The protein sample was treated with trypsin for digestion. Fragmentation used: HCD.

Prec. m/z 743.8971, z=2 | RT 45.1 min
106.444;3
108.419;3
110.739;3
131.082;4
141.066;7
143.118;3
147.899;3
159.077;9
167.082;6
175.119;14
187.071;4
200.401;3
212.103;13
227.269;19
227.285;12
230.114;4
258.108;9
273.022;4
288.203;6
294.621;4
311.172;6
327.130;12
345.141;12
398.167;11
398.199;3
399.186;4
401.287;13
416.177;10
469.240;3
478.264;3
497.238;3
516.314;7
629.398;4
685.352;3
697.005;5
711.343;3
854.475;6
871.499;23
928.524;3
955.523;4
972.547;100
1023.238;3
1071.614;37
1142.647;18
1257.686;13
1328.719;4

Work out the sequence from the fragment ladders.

The precursor appears at m/z 743.8971 with charge 2+; its neutral mass is 1485.780 Da.

From the C-terminus, the y series, with water plus one proton (19.018) as its origin:
y1 175.119: +156.101 = R
y2 288.203: +113.084 = L/I
y3 401.287: +113.084 = L/I
y4 516.314: +115.027 = D
y5 629.398: +113.084 = L/I
y7 871.499: +242.101 = a gap that could be N + Q
y8 972.547: +101.048 = T
y9 1071.614: +99.067 = V
y10 1142.647: +71.033 = A
y11 1257.686: +115.039 = D
y12 1328.719: +71.033 = A
The gap from the last y ion to the whole peptide (MH+) is 158.07, which corresponds to a gap that could be A + S, or G + T

Here is the b series, read from the N-terminus and starting from a proton (1.007):
b2 159.077: +158.070 = a gap that could be A + S, or G + T
b3 230.114: +71.037 = A
b4 345.141: +115.027 = D
b5 416.177: +71.036 = A

Reading, N- to C-terminus: [158.070]ADAVT[242.101]LDLLR (unresolved stretches are given as masses). Read L as L or I.

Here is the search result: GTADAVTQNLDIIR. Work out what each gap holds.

158.070 = GT (calculated 158.069)
242.101 = QN (calculated 242.102)
Whole peptide: calculated 1485.779 Da, measured 1485.780.

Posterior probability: 99%
Identified fragments:
| m/z | ion |
|---|---|
| 131.082 | a2 |
| 141.066 | b2-H2O |
| 159.077 | b2 |
| 175.119 | y1 |
| 187.071 | internal AD |
| 212.103 | b3-H2O |
| 230.114 | b3 |
| 258.108 | internal ADA |
| 288.203 | y2 |
| 327.130 | b4-H2O |
| 345.141 | b4 |
| 398.167 | b5-H2O |
| 401.287 | y3 |
| 416.177 | b5 |
| 478.264 | y8-NH3++ |
| 497.238 | b6-H2O |
| 516.314 | y4 |
| 629.398 | y5 |
| 854.475 | y7-NH3 |
| 871.499 | y7 |
| 955.523 | y8-NH3 |
| 972.547 | y8 |
| 1071.614 | y9 |
| 1142.647 | y10 |
| 1257.686 | y11 |
| 1328.719 | y12 |